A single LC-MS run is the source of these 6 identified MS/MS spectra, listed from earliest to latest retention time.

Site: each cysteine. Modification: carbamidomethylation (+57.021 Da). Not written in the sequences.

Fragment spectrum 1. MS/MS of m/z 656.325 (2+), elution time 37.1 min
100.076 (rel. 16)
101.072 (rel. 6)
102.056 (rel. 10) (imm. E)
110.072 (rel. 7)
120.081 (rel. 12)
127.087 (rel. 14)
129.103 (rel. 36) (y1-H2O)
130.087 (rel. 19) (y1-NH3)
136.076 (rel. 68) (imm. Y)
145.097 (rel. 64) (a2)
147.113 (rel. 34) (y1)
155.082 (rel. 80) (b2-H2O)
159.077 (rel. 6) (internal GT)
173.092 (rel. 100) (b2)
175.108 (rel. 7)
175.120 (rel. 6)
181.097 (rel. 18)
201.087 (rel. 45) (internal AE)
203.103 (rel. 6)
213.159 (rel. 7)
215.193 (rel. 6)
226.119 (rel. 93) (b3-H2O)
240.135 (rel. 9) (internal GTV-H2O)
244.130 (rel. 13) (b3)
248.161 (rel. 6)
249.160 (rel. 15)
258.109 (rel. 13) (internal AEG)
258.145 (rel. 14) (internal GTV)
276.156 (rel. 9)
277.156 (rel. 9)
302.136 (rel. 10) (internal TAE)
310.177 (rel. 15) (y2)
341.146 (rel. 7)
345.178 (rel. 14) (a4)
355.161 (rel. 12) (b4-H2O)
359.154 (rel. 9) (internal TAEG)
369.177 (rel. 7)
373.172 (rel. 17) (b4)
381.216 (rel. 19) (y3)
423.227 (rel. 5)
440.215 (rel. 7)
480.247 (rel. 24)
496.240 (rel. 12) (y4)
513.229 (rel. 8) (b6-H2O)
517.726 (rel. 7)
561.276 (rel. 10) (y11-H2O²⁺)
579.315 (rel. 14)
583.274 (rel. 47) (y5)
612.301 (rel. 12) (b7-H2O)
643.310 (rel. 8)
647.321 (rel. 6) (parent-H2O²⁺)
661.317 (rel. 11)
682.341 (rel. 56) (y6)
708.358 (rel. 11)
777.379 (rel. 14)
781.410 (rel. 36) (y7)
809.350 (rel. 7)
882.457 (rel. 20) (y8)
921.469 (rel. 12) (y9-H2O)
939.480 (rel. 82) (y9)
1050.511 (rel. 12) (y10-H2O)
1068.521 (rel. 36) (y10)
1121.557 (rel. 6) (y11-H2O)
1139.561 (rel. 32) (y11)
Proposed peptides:
#1 ATAEGTVVSDAYK - 99%
Calculated mass: 1310.6354 Da
Backbone bonds with an ion: 11 of 12

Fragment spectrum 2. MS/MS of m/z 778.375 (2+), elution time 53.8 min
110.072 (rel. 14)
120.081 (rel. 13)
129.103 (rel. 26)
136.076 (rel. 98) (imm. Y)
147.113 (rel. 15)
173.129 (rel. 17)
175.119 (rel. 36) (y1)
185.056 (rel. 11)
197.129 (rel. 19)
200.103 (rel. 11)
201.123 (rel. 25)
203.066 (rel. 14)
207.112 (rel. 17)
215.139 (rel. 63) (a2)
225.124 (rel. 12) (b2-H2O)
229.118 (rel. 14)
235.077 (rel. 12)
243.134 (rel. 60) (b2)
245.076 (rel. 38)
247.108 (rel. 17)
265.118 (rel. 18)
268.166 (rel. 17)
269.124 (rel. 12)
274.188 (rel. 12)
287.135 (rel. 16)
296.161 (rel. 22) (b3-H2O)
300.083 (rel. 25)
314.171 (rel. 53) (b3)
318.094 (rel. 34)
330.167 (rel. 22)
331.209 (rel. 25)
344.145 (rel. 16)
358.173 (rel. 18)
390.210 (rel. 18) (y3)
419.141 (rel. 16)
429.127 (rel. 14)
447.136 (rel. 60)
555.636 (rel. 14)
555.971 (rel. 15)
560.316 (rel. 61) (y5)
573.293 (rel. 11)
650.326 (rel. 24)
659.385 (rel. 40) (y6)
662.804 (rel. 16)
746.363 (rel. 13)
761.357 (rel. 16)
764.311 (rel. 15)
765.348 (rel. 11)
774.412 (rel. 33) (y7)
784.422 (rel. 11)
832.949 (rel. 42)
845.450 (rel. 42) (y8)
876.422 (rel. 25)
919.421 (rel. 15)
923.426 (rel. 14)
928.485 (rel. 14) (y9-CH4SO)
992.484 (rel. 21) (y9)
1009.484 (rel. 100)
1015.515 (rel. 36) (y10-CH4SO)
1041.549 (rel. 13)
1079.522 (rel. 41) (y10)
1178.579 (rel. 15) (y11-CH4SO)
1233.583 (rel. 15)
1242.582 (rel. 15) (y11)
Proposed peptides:
#1 ELAYSM[Oxidation]ADVGLNTR - 99%
Calculated mass: 1554.7348 Da
Backbone bonds with an ion: 10 of 13

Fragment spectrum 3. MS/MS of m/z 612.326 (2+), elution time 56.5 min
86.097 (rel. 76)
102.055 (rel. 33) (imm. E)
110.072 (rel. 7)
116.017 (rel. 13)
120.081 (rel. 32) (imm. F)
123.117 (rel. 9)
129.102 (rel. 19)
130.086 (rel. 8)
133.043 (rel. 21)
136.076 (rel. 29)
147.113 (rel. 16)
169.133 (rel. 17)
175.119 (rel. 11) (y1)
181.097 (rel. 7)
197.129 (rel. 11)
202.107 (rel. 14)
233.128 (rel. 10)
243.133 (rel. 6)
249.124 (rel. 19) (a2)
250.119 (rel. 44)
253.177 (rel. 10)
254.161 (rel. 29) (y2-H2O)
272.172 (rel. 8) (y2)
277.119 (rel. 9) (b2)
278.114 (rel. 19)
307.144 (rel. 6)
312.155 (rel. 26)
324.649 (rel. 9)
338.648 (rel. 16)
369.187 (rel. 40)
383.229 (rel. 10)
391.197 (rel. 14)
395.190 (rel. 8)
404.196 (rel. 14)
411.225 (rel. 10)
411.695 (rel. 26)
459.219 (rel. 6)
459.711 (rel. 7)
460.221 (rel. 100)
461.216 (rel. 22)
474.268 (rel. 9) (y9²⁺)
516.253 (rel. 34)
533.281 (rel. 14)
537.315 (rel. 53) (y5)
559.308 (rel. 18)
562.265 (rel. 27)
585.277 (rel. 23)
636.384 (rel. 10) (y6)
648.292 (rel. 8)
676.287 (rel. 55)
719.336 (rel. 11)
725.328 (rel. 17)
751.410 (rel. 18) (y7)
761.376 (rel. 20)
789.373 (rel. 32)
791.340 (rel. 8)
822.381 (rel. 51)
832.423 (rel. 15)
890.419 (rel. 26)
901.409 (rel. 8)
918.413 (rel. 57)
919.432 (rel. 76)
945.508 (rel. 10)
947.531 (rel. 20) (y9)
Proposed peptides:
#1 FEPVDVPAPPR - 90%
Calculated mass: 1222.6346 Da
Backbone bonds with an ion: 6 of 10
Likely interfering peptide: NYIICPDSLK, 2+, precursor 611.81. Ions: y1 (147.113), b2 (278.114), b3 (391.197), y5 (559.308), y6 (719.336), y7 (832.423), y8 (945.508)

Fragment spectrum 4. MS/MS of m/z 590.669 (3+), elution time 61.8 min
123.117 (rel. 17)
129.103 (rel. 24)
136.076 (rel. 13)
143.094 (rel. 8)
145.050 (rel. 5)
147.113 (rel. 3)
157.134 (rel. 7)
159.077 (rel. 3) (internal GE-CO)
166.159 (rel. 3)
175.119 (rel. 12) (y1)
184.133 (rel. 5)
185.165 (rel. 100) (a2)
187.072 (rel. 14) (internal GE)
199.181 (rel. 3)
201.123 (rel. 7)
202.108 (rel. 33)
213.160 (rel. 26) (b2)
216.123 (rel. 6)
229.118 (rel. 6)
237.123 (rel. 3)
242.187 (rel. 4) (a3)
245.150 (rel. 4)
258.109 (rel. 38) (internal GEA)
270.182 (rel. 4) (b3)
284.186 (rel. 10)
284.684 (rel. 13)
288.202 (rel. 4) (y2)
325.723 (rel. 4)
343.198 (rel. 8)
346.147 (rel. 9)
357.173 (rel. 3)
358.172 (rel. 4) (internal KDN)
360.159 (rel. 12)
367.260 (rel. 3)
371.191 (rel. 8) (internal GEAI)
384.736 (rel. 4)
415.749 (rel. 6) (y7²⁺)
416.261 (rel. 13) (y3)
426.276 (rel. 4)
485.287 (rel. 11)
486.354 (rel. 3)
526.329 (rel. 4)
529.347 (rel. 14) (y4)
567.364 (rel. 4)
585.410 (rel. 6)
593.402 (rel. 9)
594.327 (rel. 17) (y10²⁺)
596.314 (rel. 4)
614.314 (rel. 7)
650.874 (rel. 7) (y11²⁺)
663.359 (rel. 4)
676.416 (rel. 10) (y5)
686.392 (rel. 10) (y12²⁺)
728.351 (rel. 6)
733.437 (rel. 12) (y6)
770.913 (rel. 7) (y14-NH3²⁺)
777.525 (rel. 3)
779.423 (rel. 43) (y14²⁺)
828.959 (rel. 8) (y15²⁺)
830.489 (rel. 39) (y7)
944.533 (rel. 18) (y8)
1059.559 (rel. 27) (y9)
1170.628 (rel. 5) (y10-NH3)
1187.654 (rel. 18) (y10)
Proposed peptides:
#1 LVGEAIKDNPGFIQLR - 99%
Calculated mass: 1768.9836 Da
Backbone bonds with an ion: 15 of 15

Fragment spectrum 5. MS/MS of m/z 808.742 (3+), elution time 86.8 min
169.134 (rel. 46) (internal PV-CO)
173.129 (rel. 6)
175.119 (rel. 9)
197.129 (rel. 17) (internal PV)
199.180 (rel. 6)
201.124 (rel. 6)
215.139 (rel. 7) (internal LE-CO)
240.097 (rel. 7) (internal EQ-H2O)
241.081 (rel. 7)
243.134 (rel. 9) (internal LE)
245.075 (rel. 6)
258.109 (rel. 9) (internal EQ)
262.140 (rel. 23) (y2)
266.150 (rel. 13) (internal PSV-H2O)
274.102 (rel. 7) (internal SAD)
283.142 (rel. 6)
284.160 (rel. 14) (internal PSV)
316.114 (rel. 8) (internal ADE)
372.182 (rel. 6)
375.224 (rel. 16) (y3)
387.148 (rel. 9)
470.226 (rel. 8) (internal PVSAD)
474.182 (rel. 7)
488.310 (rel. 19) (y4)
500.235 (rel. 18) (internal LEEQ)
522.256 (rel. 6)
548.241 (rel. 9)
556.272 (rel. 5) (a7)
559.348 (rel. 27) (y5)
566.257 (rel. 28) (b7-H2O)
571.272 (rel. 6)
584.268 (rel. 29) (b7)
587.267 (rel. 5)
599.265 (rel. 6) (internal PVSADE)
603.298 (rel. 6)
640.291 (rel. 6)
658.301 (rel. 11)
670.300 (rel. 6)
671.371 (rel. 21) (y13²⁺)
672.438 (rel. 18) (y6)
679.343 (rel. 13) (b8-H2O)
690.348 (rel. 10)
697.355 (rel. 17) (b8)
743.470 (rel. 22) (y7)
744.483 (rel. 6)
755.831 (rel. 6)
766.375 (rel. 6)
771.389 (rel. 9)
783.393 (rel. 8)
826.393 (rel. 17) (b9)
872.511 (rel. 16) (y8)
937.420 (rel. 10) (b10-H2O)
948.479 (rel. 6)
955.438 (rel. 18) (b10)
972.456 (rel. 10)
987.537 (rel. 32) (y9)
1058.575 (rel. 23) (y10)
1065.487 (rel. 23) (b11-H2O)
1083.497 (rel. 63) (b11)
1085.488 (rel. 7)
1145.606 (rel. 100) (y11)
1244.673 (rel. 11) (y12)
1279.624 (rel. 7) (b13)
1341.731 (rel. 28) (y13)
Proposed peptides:
#1 AGDGPSVLEEQPVSADEAIALIDK - 99%
Calculated mass: 2423.2068 Da
Backbone bonds with an ion: 16 of 23

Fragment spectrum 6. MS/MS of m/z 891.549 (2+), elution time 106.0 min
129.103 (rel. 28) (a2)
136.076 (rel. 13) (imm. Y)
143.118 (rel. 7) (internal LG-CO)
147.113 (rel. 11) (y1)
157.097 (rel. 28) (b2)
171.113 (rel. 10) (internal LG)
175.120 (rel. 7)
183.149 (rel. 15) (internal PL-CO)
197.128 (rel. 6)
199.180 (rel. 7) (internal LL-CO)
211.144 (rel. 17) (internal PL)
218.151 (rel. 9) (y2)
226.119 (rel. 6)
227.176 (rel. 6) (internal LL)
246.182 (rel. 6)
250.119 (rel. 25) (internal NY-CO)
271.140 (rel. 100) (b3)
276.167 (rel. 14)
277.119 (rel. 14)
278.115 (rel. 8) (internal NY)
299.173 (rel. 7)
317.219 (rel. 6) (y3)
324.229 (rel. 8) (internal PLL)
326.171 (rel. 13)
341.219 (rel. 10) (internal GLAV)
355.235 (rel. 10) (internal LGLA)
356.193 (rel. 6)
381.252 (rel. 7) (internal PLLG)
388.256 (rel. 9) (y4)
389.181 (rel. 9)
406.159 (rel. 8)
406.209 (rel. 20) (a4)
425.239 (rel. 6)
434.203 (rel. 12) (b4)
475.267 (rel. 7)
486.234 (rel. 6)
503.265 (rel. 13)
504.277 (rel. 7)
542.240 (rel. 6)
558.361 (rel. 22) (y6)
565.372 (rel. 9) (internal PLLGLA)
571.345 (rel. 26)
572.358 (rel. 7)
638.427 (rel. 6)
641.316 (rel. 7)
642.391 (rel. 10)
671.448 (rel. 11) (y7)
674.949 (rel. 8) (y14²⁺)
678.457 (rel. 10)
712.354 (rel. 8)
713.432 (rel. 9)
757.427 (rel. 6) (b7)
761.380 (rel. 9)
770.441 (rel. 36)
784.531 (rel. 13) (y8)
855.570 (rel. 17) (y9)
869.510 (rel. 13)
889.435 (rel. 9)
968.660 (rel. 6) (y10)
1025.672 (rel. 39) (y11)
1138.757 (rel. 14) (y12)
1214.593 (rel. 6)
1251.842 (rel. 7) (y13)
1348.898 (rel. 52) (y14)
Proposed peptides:
#1 GVNYPLLGLALIGLAVAK - 99%
Calculated mass: 1781.0815 Da
Backbone bonds with an ion: 15 of 17

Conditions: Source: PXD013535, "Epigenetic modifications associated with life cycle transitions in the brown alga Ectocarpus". The biological material was derived from Ectocarpus siliculosus. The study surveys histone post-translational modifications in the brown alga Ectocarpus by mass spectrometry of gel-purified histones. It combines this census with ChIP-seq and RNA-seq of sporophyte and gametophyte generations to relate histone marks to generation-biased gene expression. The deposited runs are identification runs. The proteins were cleaved with trypsin. Peptides were fragmented with HCD and the spectra were recorded on Q Exactive HF-X.